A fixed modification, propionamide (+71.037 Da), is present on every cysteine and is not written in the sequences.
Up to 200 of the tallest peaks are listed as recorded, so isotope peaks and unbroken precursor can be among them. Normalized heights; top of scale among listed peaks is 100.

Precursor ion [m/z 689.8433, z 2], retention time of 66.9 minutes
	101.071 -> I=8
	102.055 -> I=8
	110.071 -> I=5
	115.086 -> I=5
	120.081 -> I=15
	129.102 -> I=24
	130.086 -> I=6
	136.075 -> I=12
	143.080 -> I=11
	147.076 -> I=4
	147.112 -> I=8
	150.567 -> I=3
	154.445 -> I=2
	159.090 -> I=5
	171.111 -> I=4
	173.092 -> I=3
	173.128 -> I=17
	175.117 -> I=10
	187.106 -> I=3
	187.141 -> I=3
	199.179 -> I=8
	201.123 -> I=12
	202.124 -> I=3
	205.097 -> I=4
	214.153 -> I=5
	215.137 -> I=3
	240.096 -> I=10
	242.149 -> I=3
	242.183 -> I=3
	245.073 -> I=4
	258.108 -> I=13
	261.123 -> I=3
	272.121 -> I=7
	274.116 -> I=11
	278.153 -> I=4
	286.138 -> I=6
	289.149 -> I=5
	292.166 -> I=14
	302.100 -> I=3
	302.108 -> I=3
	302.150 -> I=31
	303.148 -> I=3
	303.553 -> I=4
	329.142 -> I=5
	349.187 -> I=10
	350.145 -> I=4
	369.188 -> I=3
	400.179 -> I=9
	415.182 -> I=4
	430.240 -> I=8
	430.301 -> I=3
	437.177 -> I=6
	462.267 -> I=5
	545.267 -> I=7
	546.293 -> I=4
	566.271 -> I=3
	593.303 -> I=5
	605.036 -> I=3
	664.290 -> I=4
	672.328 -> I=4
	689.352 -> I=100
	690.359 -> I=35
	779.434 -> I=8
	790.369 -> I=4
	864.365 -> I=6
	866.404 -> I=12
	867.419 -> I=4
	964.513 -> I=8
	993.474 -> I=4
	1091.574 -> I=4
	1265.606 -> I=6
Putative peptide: AAEQISWYKPW (prob. 99%)
Mods: none
Elemental formula: C67H91N15O17
Precursor error: +0.2 ppm
Intensity explained: 24%
Bonds covered: 8 of 10
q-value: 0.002
Peptide ends: one end was not made by the enzyme
Order not fixed by the main ion series: S6-W7
Fragment assignments: 302.150 y2, 866.404 y6, 136.075 immonium Y, 143.080 b2, 400.179 b4, 430.240 y3, 102.055 immonium E, 101.071 immonium Q, 272.121 b3, 545.267 y8-H2O++, 437.177 int(SWY), 593.303 y4, 115.086 a2, 329.142 int(AEQ), 159.090 immonium W, 205.097 y1

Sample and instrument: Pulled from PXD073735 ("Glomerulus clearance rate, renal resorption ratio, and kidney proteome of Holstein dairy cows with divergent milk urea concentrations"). Taxonomy: Bos taurus. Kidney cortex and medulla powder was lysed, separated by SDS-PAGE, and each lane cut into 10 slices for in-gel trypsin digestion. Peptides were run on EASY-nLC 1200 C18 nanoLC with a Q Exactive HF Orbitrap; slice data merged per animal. enzyme=trypsin. The experiment used Q Exactive HF as its mass spectrometer.